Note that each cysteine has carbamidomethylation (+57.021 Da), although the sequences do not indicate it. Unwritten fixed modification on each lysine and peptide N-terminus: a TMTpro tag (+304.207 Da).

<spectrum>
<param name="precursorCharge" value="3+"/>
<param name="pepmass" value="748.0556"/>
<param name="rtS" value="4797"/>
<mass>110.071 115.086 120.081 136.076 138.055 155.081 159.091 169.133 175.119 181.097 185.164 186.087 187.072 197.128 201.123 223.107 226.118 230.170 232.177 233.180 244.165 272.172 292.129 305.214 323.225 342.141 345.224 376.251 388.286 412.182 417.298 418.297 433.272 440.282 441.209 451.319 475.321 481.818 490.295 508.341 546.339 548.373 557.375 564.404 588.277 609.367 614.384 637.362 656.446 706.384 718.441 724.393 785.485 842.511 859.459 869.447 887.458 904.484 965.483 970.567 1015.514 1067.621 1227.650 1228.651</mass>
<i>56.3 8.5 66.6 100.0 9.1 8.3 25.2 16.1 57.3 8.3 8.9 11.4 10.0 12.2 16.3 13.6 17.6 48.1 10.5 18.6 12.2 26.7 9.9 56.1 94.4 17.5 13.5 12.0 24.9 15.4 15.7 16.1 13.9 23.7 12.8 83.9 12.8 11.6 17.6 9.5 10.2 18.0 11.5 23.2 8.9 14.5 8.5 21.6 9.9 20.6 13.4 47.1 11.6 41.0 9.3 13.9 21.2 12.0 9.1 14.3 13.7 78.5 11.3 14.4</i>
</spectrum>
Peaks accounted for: 175.119 = y1 | 345.224 = y3 | 557.375 = y5 | 656.446 = y6 | 785.485 = y7 | 842.511 = y8 | 970.567 = y9 | 1067.621 = y10 | 1227.650 = y11 | 433.272 = b1 | 490.295 = b2 | 637.362 = b3 | 724.393 = b4 | 887.458 = b5 | 1015.514 = b6 | 706.384 = b4-H2O | 869.447 = b5-H2O | 609.367 = a3 | 859.459 = a5 | 186.087 = int QG | 187.072 = int GQ[Deamidated] | 226.118 = int PQ | 292.129 = int YQ | 412.182 = int PQGQ[Deamidated] | 120.081 = imm. F | 136.076 = imm. Y | 305.214 = intact tag | 1228.651 = y11 iso1
Ranked matches:
1. QGFSYQCPQGQ[Deamidated]VIVAVR (0.99)
PTMs: deamidation on Q11
Calculated monoisotopic mass: 2241.1537 Da
Protein match: Dermatopontin (DPT, Q07507)
Protein's organism: Homo sapiens
Precursor neutral mass: 2241.145 Da

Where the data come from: The biological material was derived from Homo sapiens. The sample was digested using trypsin. Fragment spectra were generated by HCD and measured on Orbitrap Exploris 480.